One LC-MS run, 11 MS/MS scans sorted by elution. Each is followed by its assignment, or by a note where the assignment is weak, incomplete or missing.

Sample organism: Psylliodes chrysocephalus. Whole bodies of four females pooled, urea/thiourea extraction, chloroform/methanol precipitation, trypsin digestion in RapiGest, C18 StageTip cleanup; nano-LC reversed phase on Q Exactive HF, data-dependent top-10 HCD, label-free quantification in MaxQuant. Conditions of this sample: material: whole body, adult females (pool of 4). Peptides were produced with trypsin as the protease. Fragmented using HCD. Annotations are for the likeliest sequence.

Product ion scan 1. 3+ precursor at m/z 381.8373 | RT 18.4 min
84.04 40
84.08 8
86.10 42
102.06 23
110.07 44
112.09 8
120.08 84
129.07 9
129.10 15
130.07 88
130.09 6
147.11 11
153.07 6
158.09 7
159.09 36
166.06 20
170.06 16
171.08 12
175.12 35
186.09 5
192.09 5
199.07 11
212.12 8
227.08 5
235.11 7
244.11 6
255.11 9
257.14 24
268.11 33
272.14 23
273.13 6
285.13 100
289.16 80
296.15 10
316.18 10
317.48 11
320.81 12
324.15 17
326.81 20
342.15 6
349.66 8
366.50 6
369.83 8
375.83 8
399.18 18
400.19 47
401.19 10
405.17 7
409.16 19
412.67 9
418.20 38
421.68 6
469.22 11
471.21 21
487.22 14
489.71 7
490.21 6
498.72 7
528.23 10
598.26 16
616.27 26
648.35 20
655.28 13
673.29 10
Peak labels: {"175.12": "y1", "289.16": "y2", "418.20": "y3", "616.27": "y5", "673.29": "y6", "498.72": "y8++", "285.13": "b2", "471.21": "b3", "528.23": "b4", "158.09": "y1-NH3", "272.14": "y2-NH3", "400.19": "y3-H2O", "487.22": "y4-H2O", "244.11": "y4-H2O++", "598.26": "y5-H2O", "655.28": "y6-H2O", "421.68": "y7-NH3++", "489.71": "y8-H2O++", "257.14": "a2", "375.83": "precursor-H2O+++", "171.08": "internal Q(-17.03)S-CO", "199.07": "internal Q(-17.03)S", "296.15": "internal HW-CO", "324.15": "internal HW", "84.04": "E-H2O immonium", "102.06": "E immonium", "110.07": "H immonium", "112.09": "R-NH3 immonium", "120.08": "F immonium", "159.09": "W immonium"}
Best candidate: FHWGQ(-17.03)SENR (moderate, 75%)

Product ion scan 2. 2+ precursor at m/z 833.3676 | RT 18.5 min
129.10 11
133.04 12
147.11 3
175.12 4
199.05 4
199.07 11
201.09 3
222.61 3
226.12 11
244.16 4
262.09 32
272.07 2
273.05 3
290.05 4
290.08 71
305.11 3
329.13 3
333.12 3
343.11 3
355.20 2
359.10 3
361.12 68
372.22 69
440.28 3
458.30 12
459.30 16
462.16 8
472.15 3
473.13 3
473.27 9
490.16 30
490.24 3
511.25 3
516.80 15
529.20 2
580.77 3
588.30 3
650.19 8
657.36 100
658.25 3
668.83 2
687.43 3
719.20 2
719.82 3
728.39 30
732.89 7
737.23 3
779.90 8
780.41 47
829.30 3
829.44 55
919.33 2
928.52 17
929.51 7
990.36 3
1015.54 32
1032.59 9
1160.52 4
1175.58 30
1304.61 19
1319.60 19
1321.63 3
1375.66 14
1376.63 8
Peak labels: {"147.11": "y1", "372.22": "y3", "473.27": "y4", "657.36": "y6", "728.39": "y7", "829.44": "y8", "928.52": "y9", "1015.54": "y10", "1175.58": "y11", "588.30": "y11++", "1304.61": "y12", "1375.66": "y13", "290.08": "b2", "361.12": "b3", "490.16": "b4", "650.19": "b5", "737.23": "b6", "129.10": "y1-H2O", "355.20": "y3-NH3", "272.07": "b2-H2O", "343.11": "b3-H2O", "472.15": "b4-H2O", "919.33": "b8-H2O", "990.36": "b9-H2O", "133.04": "a1", "262.09": "a2", "333.12": "a3", "462.16": "a4", "201.09": "internal EA", "226.12": "internal PQ", "511.25": "internal PSTPQ"}
Best candidate: C(+57.02)EAEC(+57.02)SVTAPSTPQK via the M+1 peak (very high, 99%)
PTMs: carbamidomethylation on C1 and carbamidomethylation on C5 | Taxon: Psylliodes chrysocephalus

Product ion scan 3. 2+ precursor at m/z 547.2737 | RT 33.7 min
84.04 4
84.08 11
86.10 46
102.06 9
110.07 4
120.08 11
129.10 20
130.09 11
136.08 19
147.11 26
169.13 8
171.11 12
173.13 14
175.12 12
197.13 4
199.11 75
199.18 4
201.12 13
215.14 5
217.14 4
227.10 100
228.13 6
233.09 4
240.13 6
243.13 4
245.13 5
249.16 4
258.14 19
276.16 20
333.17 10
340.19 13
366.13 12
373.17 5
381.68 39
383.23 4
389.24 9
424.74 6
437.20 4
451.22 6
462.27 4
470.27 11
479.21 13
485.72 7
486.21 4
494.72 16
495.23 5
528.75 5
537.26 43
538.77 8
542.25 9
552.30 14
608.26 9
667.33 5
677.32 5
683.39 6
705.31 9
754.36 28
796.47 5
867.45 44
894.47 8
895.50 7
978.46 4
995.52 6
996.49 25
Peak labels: {"147.11": "y1", "276.16": "y2", "389.24": "y3", "552.30": "y4", "667.33": "y5", "754.36": "y6", "867.45": "y7", "996.49": "y8", "227.10": "b2", "340.19": "b3", "542.25": "b5", "705.31": "b6", "129.10": "y1-H2O", "130.09": "y1-NH3", "258.14": "y2-H2O", "199.11": "a2", "677.32": "a6", "173.13": "internal IS-CO", "201.12": "internal IS", "215.14": "internal EI-CO", "243.13": "internal EI", "366.13": "internal SDY", "479.21": "internal ISDY", "84.04": "E-H2O immonium", "84.08": "K-NH3 immonium", "86.10": "L/I immonium", "102.06": "E immonium", "136.08": "Y immonium"}
Best candidate: PEISDYIEK (very high, 99%)
PTMs: none | Taxon: Psylliodes chrysocephalus

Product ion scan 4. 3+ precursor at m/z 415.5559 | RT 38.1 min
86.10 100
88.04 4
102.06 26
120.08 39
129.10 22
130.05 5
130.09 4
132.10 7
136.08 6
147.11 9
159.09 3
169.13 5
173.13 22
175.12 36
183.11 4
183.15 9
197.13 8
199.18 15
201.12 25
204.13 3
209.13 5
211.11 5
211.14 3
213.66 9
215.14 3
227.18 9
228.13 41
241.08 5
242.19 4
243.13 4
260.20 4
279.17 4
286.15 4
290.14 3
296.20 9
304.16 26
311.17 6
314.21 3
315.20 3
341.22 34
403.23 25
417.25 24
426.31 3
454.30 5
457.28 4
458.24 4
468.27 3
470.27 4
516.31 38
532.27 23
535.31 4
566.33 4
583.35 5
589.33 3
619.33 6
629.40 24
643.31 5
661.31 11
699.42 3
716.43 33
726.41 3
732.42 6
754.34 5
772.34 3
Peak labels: {"175.12": "y1", "304.16": "y2", "417.25": "y3", "209.13": "y3++", "532.27": "y4", "661.31": "y5", "228.13": "b2", "341.22": "b3", "454.30": "b4", "583.35": "b5", "286.15": "y2-H2O", "643.31": "y5-H2O", "772.34": "y6-H2O", "211.11": "b2-NH3", "426.31": "a4", "199.18": "internal LI-CO", "215.14": "internal IE-CO", "227.18": "internal LI", "243.13": "internal IE", "86.10": "L/I immonium", "88.04": "D immonium", "102.06": "E immonium"}
Best candidate: VQLIEEDLER via the M+1 peak (very high, 99%)
PTMs: none | Taxon: Psylliodes chrysocephalus

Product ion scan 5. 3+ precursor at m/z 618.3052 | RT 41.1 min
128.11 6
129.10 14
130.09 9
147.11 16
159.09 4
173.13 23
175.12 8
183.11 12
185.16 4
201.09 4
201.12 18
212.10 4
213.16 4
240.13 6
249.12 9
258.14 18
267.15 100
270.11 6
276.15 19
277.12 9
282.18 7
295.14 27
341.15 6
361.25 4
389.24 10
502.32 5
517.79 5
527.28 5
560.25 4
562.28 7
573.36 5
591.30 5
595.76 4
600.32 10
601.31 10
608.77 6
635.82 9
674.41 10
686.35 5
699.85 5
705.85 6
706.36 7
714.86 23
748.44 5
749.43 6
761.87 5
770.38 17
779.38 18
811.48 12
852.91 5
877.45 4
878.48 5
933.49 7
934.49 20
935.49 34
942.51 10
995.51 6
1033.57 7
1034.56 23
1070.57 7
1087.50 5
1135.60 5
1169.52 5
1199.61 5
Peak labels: {"147.11": "y1", "276.15": "y2", "389.24": "y3", "502.32": "y4", "573.36": "y5", "674.41": "y6", "811.48": "y7", "942.51": "y8", "1070.57": "y9", "1199.61": "y10", "635.82": "y11++", "686.35": "y12++", "714.86": "y13++", "779.38": "y14++", "852.91": "y15++", "295.14": "b2", "129.10": "y1-H2O", "130.09": "y1-NH3", "258.14": "y2-H2O", "527.28": "y9-NH3++", "591.30": "y10-H2O++", "705.85": "y13-H2O++", "706.36": "y13-NH3++", "770.38": "y14-H2O++", "267.15": "a2", "249.12": "internal FE-CO", "277.12": "internal FE"}
Best candidate: FFEGTAEQMHTALIEK via the M+1 peak (very high, 99%)
PTMs: none | Taxon: Psylliodes chrysocephalus

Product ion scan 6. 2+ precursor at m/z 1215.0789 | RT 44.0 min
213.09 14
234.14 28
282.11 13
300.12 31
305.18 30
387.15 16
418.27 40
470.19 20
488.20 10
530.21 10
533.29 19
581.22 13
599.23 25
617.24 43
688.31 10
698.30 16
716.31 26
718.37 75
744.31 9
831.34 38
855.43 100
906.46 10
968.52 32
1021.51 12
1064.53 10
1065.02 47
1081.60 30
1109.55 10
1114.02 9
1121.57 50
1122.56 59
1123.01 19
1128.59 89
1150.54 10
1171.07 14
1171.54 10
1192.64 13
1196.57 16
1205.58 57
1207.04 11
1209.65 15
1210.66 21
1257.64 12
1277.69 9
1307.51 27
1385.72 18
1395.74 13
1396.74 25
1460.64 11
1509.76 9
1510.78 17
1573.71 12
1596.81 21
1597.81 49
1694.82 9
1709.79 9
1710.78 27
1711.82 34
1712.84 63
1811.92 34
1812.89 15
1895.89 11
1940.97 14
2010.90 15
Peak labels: {"234.14": "y2", "305.18": "y3", "418.27": "y4", "533.29": "y5", "718.37": "y7", "855.43": "y8", "968.52": "y9", "1081.60": "y10", "1209.65": "y11", "1395.74": "y12", "1510.78": "y13", "1597.81": "y14", "1712.84": "y15", "1811.92": "y16", "906.46": "y16++", "1940.97": "y17", "1021.51": "y18++", "1065.02": "y19++", "300.12": "b3", "387.15": "b4", "488.20": "b5", "617.24": "b6", "716.31": "b7", "831.34": "b8", "1460.64": "b13", "1573.71": "b14", "1710.78": "b15", "2010.90": "b18", "1192.64": "y11-NH3", "1694.82": "y15-H2O", "1114.02": "y20-NH3++", "282.11": "b3-H2O", "470.19": "b5-H2O", "599.23": "b6-H2O", "698.30": "b7-H2O", "688.31": "a7", "1205.58": "precursor-H2O++", "213.09": "internal PD", "530.21": "internal PDSTE", "1210.66": "y11 M+1", "1396.74": "y12 M+1"}
Best candidate: SPDSTEVDSN(+0.98)WQLIHGQDLASK via the M+1 peak (moderate, 80%) / SPDSTEVDSNWQLIHGQDLASK via the M+2 peak (very low, 10%)
Taxon: Psylliodes chrysocephalus

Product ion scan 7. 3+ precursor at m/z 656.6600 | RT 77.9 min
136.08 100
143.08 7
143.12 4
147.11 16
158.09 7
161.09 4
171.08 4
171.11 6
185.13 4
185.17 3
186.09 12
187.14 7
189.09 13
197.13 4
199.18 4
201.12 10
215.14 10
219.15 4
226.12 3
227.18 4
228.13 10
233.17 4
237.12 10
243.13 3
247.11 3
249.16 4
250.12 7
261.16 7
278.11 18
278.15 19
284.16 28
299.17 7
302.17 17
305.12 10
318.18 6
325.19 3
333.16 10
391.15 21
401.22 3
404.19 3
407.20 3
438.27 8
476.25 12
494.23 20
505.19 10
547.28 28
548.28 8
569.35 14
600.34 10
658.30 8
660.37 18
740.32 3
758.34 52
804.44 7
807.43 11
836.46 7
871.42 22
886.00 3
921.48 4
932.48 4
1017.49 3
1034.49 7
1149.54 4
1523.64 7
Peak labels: {"147.11": "y1", "278.15": "y2", "407.20": "y3", "494.23": "y4", "758.34": "y6", "871.42": "y7", "1034.49": "y8", "189.09": "b2", "302.17": "b3", "600.34": "b6", "932.48": "b9", "740.32": "y6-H2O", "171.08": "b2-H2O", "284.16": "b3-H2O", "161.09": "a2", "158.09": "internal NA-CO", "186.09": "internal NA", "187.14": "internal TL-CO", "197.13": "internal TL-H2O", "199.18": "internal LI-CO", "215.14": "internal TL", "227.18": "internal LI", "228.13": "internal IN", "250.12": "internal NY-CO", "278.11": "internal NY", "299.17": "internal INA", "333.16": "internal NAF", "404.19": "internal NAFA", "136.08": "Y immonium"}
Best candidate: STLINAFANYLTYSEMK via the M+2 peak (very high, 99%)
PTMs: none | Taxon: Psylliodes chrysocephalus

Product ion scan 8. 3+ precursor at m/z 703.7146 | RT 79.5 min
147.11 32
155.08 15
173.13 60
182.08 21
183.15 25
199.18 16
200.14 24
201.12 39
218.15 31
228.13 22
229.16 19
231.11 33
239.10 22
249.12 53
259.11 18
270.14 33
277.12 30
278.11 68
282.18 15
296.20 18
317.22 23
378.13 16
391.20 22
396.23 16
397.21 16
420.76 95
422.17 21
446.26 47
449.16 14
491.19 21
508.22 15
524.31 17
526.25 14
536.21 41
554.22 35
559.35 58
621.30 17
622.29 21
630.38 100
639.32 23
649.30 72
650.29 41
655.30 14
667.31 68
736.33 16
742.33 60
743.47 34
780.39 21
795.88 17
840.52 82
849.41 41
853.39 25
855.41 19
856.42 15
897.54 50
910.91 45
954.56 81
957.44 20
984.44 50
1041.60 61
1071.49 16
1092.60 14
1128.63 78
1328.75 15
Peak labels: {"147.11": "y1", "218.15": "y2", "317.22": "y3", "446.26": "y4", "559.35": "y5", "630.38": "y6", "743.47": "y7", "840.52": "y8", "420.76": "y8++", "897.54": "y9", "954.56": "y10", "1041.60": "y11", "1128.63": "y12", "1328.75": "y14", "277.12": "b2", "554.22": "b4", "667.31": "b5", "780.39": "b6", "200.14": "y2-H2O", "201.12": "y2-NH3", "259.11": "b2-H2O", "422.17": "b3-H2O", "536.21": "b4-H2O", "649.30": "b5-H2O", "849.41": "b7-H2O", "249.12": "a2", "639.32": "a5", "155.08": "internal GP", "228.13": "internal NI", "278.11": "internal YN", "282.18": "internal PLA", "391.20": "internal YNI", "524.31": "internal PLAIE"}
Best candidate: EFYNIISISSGGPLAIEVAK via the M+1 peak (very high, 99%)
PTMs: none | Taxon: Psylliodes chrysocephalus

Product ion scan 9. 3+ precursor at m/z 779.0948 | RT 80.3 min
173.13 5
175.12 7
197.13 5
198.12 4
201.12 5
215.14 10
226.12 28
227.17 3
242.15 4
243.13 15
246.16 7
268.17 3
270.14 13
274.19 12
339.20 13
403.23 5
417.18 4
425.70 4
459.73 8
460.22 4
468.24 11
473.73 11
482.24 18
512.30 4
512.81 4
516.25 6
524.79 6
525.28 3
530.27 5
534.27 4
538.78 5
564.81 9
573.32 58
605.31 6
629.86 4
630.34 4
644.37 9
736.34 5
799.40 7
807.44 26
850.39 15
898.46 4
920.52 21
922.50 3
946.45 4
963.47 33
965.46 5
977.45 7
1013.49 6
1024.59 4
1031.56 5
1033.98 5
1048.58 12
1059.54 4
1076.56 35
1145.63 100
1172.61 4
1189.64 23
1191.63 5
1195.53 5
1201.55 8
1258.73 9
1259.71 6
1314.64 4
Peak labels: {"175.12": "y1", "274.19": "y2", "403.23": "y3", "644.37": "y5", "807.44": "y6", "920.52": "y7", "1048.58": "y8", "524.79": "y8++", "1145.63": "y9", "573.32": "y9++", "1258.73": "y10", "629.86": "y10++", "268.17": "b3", "534.27": "b5", "605.31": "b6", "736.34": "b7", "850.39": "b8", "425.70": "b8++", "963.47": "b9", "482.24": "b9++", "1076.56": "b10", "538.78": "b10++", "1189.64": "b11", "1031.56": "y8-NH3", "564.81": "y9-NH3++", "516.25": "b5-H2O", "417.18": "b8-NH3++", "946.45": "b9-NH3", "473.73": "b9-NH3++", "530.27": "b10-NH3++", "1172.61": "b11-NH3", "198.12": "internal PQ-CO", "215.14": "internal LE-CO", "226.12": "internal PQ", "227.17": "internal LL", "242.15": "internal QL", "243.13": "internal LE", "339.20": "internal LPQ"}
Best candidate: GPLHEAMNLLLPQLYQLEVR via the M+1 peak (very high, 99%)
PTMs: none | Taxon: Psylliodes chrysocephalus

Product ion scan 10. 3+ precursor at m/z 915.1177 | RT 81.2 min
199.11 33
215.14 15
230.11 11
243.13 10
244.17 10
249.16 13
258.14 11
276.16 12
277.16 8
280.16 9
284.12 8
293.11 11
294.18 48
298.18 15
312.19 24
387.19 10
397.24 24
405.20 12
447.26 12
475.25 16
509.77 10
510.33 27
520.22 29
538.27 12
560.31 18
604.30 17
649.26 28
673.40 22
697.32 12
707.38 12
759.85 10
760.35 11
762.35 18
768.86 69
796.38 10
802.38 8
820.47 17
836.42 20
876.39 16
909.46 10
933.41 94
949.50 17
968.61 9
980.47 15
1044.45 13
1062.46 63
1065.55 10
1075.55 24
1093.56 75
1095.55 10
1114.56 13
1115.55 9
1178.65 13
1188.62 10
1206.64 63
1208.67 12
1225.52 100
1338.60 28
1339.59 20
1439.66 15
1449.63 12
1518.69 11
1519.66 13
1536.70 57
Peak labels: {"276.16": "y2", "405.20": "y3", "520.22": "y4", "649.26": "y5", "762.35": "y6", "876.39": "y7", "933.41": "y8", "1062.46": "y9", "1225.52": "y10", "1338.60": "y11", "1439.66": "y12", "1536.70": "y13", "768.86": "y13++", "298.18": "b3", "510.33": "b5", "673.40": "b6", "820.47": "b7", "949.50": "b8", "1093.56": "b10", "1206.64": "b11", "258.14": "y2-H2O", "387.19": "y3-H2O", "1044.45": "y9-H2O", "1518.69": "y13-H2O", "1519.66": "y13-NH3", "759.85": "y13-H2O++", "760.35": "y13-NH3++", "280.16": "b3-H2O", "1075.55": "b10-H2O", "1188.62": "b11-H2O", "1178.65": "a11", "199.11": "internal PT", "215.14": "internal TL", "243.13": "internal LE", "249.16": "internal LY-CO", "277.16": "internal LY", "293.11": "internal YE", "294.18": "internal IPT-H2O", "312.19": "internal IPT", "397.24": "internal PSLV", "475.25": "internal PTLY", "560.31": "internal PSLVY", "604.30": "internal PTLYE", "707.38": "internal PSLVYF"}
Best candidate: IPSLVYFESGIPTLYEGNLEDEEK via the M+1 peak (very high, 98%)
PTMs: none | Taxon: Psylliodes chrysocephalus

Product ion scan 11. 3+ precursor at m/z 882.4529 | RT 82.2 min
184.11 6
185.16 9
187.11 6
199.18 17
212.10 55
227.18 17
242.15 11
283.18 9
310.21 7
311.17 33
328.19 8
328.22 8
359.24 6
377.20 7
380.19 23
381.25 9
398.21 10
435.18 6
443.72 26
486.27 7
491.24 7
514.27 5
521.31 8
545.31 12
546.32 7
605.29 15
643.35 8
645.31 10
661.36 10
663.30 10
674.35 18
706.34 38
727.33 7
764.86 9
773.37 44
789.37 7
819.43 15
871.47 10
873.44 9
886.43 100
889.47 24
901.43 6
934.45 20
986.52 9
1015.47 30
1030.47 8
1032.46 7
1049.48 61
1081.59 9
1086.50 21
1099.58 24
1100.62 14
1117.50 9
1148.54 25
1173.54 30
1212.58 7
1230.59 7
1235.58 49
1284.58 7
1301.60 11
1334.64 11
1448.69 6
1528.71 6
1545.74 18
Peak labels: {"377.20": "y3", "491.24": "y4", "605.29": "y5", "706.34": "y6", "819.43": "y7", "934.45": "y8", "1049.48": "y9", "1148.54": "y10", "1235.58": "y11", "1334.64": "y12", "1448.69": "y13", "1545.74": "y14", "773.37": "y14++", "227.18": "b2", "328.22": "b3", "661.36": "b6", "889.47": "b8", "986.52": "b9", "1032.46": "y9-NH3", "1528.71": "y14-NH3", "764.86": "y14-NH3++", "310.21": "b3-H2O", "381.25": "b4-H2O", "643.35": "b6-H2O", "1081.59": "b10-H2O", "199.18": "a2", "184.11": "internal PN-CO", "187.11": "internal VS", "212.10": "internal PN", "311.17": "internal PNV", "398.21": "internal PNVS", "435.18": "internal TAFD", "521.31": "internal PLPNV"}
Best candidate: LLTAFDLDPLPNVSVDDITNNTEK via the M+1 peak (very high, 99%)
PTMs: none | Taxon: Psylliodes chrysocephalus